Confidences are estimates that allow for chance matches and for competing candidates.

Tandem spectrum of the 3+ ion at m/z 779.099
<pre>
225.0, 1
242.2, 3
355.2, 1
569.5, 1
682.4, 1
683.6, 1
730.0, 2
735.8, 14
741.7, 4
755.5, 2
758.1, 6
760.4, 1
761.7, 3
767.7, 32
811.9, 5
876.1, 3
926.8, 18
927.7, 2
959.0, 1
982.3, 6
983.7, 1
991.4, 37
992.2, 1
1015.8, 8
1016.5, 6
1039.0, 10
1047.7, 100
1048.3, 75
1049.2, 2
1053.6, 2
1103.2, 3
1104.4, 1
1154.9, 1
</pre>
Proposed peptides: {"LQLETEIE(+14.02)ALKEELLFM(+15.99)KK": 0.60, "LQLETE(+14.02)IEALKEELLFM(+15.99)KK": 0.20, "anything else": 0.20}
Assigned peaks, assuming the first: b2 242.2, y18-H2O^3 or y18-NH3^3 735.8, y18^3 741.7, y13^2 811.9, y14^2 876.1, y15^2 926.8, y16-H2O^2 982.3, y16^2 991.4, y17-H2O^2 or y17-NH3^2 1039.0, y17^2 1047.7

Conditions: In terms of species, the sample is from Homo sapiens. Protein digestion was performed with trypsin. Expect fragment mass errors of up to 0.5 m/z.